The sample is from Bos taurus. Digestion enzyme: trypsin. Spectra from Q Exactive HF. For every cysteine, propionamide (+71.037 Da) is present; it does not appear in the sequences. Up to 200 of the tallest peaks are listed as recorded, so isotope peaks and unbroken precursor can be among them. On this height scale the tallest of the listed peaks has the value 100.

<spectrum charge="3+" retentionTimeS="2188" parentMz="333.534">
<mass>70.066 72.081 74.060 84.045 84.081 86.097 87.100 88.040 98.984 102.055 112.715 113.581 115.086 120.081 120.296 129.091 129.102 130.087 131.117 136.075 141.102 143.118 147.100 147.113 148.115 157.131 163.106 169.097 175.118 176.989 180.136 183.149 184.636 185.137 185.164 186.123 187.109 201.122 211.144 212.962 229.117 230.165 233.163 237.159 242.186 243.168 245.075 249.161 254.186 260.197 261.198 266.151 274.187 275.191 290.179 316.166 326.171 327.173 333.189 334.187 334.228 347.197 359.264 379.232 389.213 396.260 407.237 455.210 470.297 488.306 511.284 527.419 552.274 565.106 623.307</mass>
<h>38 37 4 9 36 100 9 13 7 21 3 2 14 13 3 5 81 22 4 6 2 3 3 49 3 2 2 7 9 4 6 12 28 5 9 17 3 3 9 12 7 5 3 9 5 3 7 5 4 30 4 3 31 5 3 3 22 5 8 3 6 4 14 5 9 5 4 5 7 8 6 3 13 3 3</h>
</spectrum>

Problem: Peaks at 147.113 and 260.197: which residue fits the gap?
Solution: Taking the difference yields 113.084, in agreement with leucine or isoleucine (L/I), residue mass 113.084.

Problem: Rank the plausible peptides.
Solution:
1. GKPLDEVLK (prob. 99%)

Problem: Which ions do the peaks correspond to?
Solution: 86.097 [Imm-L/I] | 129.102 [y1-H2O] | 147.113 [y1] | 70.066 [Imm-P] | 72.081 [Imm-V] | 84.081 [Imm-K-NH3] | 260.197 [y2] | 130.087 [y1-NH3] | 326.171 [PLD internal] | 102.055 [Imm-E] | 186.123 [b2] | 359.264 [y3] | 88.040 [Imm-D] | 183.149 [PL-CO internal] | 84.045 [Imm-E-H2O] | 87.100 [Imm-L/I+i] | 211.144 [PL internal] | 488.306 [y4] | 470.297 [y4-H2O] | 245.075 [DE internal] | 169.097 [b2-NH3] | 229.117 [LD internal] | 180.136 [y3(2+)] | 511.284 [b5] | 396.260 [b4] | 379.232 [b4-NH3] | 327.173 [PLD internal+i] | 242.186 [y2-H2O] | 455.210 [PLDE internal] | 261.198 [y2+i] | 74.060 [y1(2+)] | 407.237 [y7(2+)] | 201.122 [LD-CO internal] | 266.151 [b3-NH3] | 243.168 [y2-NH3] | 623.307 [b6-NH3] | 148.115 [y1+i]

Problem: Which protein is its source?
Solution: Annexin A1 (ANXA1, P46193), residues 89 to 97 (shared; other genes: 1).

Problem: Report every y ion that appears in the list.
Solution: y1, y2, y3, y4 and y7.